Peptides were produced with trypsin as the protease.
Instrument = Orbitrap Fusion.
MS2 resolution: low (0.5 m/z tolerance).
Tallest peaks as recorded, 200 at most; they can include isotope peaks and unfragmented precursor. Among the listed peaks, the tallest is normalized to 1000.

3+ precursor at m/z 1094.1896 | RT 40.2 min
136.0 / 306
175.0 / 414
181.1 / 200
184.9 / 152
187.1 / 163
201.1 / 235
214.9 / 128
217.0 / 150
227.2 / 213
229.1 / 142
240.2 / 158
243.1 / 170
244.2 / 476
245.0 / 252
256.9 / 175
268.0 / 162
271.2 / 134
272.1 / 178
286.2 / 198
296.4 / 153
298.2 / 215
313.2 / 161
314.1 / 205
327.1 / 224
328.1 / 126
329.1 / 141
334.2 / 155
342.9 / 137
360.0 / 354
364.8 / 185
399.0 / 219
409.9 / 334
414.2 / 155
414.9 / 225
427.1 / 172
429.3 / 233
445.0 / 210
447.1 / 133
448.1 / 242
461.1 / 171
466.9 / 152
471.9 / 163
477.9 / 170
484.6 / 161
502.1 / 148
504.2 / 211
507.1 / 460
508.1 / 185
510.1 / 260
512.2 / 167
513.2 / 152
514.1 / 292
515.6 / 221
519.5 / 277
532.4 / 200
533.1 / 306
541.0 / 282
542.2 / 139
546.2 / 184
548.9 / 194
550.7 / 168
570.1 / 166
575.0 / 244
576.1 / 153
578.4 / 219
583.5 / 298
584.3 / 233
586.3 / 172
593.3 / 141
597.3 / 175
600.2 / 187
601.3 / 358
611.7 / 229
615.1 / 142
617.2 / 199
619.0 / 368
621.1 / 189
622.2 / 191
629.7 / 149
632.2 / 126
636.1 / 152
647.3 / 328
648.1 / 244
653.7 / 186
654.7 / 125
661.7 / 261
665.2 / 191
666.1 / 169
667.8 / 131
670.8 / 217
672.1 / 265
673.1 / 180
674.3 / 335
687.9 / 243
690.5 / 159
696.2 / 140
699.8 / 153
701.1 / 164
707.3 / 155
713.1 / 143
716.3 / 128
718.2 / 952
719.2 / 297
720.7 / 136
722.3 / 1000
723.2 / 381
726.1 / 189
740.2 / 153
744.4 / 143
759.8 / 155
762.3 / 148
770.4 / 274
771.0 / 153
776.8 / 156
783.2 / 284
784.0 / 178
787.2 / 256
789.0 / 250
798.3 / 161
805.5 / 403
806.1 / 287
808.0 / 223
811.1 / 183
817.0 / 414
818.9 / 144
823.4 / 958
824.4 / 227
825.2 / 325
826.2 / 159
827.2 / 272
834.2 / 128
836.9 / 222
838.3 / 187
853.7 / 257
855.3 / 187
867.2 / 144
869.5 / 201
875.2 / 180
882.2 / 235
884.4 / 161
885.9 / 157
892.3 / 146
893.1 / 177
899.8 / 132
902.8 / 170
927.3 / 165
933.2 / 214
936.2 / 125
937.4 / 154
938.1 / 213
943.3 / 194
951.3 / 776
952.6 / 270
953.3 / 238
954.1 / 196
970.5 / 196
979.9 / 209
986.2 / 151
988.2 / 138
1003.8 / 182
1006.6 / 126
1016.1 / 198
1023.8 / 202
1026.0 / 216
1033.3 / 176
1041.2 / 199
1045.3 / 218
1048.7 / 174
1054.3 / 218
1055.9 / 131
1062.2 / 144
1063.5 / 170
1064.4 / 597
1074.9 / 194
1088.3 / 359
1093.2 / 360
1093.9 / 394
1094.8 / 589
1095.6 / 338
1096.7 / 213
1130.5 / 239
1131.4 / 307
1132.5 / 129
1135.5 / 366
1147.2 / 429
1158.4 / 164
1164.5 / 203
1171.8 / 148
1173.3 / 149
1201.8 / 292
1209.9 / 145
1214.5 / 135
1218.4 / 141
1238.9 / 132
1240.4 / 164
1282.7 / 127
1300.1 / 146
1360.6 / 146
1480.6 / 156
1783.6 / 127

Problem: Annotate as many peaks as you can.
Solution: y1 at 175.0, y3 at 360.0, y4 at 507.1, y6 at 665.2, y7 at 722.3, y8 at 823.4, y9 at 951.3, y10 at 1064.4, y11 at 1135.5, b6 at 647.3, b7 at 718.2, b9 at 943.3, y13-NH3 at 1360.6, b5-H2O at 514.1, precursor-H2O^3+ at 1088.3, y4 iso1 at 508.1, b7 iso1 at 719.2, y7 iso1 at 723.2, y8 iso1 at 824.4

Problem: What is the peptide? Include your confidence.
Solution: AVVDM(+15.99)DAPQTQEGVMDSLLEALQTGSAFGQR
Conf.: 99%
Other candidates: none found

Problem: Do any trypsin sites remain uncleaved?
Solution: None present.

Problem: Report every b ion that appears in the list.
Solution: b6, b7 and b9.

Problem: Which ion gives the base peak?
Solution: mz=722.3; ion=y7; description=the last 7 residues (GSAFGQR), charge 1+